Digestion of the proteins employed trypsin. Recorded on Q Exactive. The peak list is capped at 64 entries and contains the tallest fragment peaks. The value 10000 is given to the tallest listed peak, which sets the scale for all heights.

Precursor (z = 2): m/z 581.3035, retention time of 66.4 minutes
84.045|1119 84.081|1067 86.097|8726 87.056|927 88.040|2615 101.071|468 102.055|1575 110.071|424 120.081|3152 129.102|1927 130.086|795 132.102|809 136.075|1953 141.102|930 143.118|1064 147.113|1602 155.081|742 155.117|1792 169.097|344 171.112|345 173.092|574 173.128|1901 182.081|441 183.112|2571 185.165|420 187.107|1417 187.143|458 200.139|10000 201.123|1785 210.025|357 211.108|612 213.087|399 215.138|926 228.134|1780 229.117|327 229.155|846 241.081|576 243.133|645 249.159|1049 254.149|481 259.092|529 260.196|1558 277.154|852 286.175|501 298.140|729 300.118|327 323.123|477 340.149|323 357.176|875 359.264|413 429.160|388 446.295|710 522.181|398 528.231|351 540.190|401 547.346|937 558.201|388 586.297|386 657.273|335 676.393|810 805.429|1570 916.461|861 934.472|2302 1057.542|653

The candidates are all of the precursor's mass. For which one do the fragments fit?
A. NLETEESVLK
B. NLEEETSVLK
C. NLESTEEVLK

B: NLEEETSVLK.

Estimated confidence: 0.99
Fragment assignments:
| m/z | ion |
|---|---|
| 200.14 | a2 |
| 86.10 | Imm-L/I |
| 934.47 | y8 |
| 129.10 | y1-H2O |
| 228.13 | b2 |
| 147.11 | y1 |
| 102.06 | Imm-E |
| 805.43 | y7 |
| 260.20 | y2 |
| 187.11 | int. SV |
| 84.05 | Imm-E-H2O |
| 84.08 | Imm-K-NH3 |
| 547.35 | y5 |
| 87.06 | a1 |
| 215.14 | int. LE-CO |
| 357.18 | b3 |
| 916.46 | y8-H2O |
| 676.39 | y6 |
| 130.09 | y1-NH3 |
| 446.30 | y4 |
| 243.13 | int. LE |
| 211.11 | b2-NH3 |
| 241.08 | int. EE-H2O |
| 259.09 | int. EE |
| 359.26 | y3 |
| 169.10 | int. SV-H2O |
| 340.15 | b3-NH3 |